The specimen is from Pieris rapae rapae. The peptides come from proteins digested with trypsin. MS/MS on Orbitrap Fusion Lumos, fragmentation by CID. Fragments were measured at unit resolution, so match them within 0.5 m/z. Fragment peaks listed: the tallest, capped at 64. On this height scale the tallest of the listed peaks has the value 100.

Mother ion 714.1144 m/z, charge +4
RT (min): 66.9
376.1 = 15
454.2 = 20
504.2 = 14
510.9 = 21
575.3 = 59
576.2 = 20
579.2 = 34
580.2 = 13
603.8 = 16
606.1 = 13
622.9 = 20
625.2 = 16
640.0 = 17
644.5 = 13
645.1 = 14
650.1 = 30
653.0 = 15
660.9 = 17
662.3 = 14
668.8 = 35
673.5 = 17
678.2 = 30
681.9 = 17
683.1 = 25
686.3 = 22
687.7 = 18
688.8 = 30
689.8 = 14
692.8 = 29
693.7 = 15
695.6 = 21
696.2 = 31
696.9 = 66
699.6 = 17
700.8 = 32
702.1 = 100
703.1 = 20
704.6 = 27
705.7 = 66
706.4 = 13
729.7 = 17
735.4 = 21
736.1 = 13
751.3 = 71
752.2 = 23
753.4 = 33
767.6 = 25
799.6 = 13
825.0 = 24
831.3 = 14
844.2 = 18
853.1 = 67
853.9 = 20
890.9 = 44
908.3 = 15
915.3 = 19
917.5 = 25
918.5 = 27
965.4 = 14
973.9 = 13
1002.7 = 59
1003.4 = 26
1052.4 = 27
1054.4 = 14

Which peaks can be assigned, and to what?
579.2 = y5; 751.3 = y7; 853.1 = y16++; 917.5 = y17++; 973.9 = y18++; 454.2 = b8++; 575.3 = b10++; 603.8 = b11++; 767.6 = b14++; 831.3 = b15++; 1002.7 = b18++; 668.8 = b18+++; 504.2 = y4-H2O; 376.1 = y3-H2O or y7++; 702.1 = b19+++ or b13-H2O++; 580.2 = y5 isotope; 752.2 = y7 isotope

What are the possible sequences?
{"ALSDHHVFLEGTLLKPNMVTAGQSC[Carbamidomethyl]K": "very strong, 99%"}

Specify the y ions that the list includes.
y5, y7, y16, y17 and y18.

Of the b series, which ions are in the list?
b8, b10, b11, b14, b15 and b18.

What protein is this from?
Fructose-bisphosphate aldolase (PIBRA_LOCUS9993, A0A9P0TLL9, Pieris brassicae), residues 237 to 262; the same sequence is also encoded elsewhere (other genes: 1).

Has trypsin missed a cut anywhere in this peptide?
No site was missed.